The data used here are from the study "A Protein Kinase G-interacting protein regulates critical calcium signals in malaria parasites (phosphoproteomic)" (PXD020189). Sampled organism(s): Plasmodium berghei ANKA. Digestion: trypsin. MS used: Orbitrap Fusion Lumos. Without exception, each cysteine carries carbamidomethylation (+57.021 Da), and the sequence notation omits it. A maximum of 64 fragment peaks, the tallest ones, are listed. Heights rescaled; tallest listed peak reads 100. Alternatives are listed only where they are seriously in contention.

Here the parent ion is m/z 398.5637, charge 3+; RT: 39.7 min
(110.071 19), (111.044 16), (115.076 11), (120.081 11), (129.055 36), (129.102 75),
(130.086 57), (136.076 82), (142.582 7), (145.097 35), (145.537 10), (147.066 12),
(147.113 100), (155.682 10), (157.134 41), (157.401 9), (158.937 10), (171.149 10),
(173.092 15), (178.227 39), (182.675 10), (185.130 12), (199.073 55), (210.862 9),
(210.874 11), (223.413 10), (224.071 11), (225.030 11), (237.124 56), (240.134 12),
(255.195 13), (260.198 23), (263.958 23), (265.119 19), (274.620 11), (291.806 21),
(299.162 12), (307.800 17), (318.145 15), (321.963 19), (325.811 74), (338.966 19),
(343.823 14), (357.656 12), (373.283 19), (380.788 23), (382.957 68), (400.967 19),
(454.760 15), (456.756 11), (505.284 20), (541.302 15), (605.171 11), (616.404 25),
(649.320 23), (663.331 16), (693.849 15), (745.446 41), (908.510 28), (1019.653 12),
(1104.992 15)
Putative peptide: IATYEKDIIK (99%)
Theoretical neutral mass: 1192.6703 Da; Matched intensity: 37%; Bonds covered: 7 of 9; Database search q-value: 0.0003; Source protein: J domain-containing protein (PBANKA_0906900, A0A509AJT1); Residues: 666-675; Organism: Plasmodium berghei; Observed mass: 1192.669 Da
Ions assigned: 147.113 (y1), 260.198 (y2), 373.283 (y3), 616.404 (y5), 745.446 (y6), 908.510 (y7), 454.760 (y7^2), 505.284 (y8^2), 185.130 (b2), 129.102 (y1-H2O), 130.086 (y1-NH3), 157.134 (a2), 136.076 (immonium Y)